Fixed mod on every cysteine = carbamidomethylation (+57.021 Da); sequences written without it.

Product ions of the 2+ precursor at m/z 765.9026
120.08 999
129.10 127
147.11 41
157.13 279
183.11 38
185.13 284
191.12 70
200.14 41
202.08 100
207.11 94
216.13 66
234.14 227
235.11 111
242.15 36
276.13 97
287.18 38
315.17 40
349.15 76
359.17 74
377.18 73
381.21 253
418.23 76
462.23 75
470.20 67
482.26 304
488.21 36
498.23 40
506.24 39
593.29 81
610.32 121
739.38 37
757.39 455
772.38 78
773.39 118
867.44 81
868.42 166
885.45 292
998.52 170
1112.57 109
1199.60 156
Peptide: LAFSNLQFQTFSK (confident, 99%)
Monoisotopic mass: 1529.7878 Da; Precursor mass error: +1.8 ppm; Bond coverage: 11 of 12; Neutral mass: 1529.791 Da; Stretches of unproven order: L1-A2
Ions assigned:
120.08 999 Imm-F
129.10 127 y1-H2O
147.11 41 y1
157.13 279 a2
183.11 38 ?
185.13 284 b2
191.12 70 ?
200.14 41 ?
202.08 100 SN internal
207.11 94 FS-CO internal
216.13 66 y2-H2O
234.14 227 y2
235.11 111 FS internal
242.15 36 LQ internal
276.13 97 QF internal
287.18 38 ?
315.17 40 SNL internal
349.15 76 FSN internal
359.17 74 FQT-H2O internal
377.18 73 FQT internal
381.21 253 y3
418.23 76 ?
462.23 75 FSNL internal
470.20 67 ?
482.26 304 y4
488.21 36 ?
498.23 40 ?
506.24 39 ?
593.29 81 y5-NH3
610.32 121 y5
739.38 37 y6-H2O
757.39 455 y6
772.38 78 ?
773.39 118 ?
867.44 81 y7-H2O
868.42 166 y7-NH3
885.45 292 y7
998.52 170 y8
1112.57 109 y9
1199.60 156 y10

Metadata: Enzyme: trypsin. Instrument for these spectra: Orbitrap Fusion.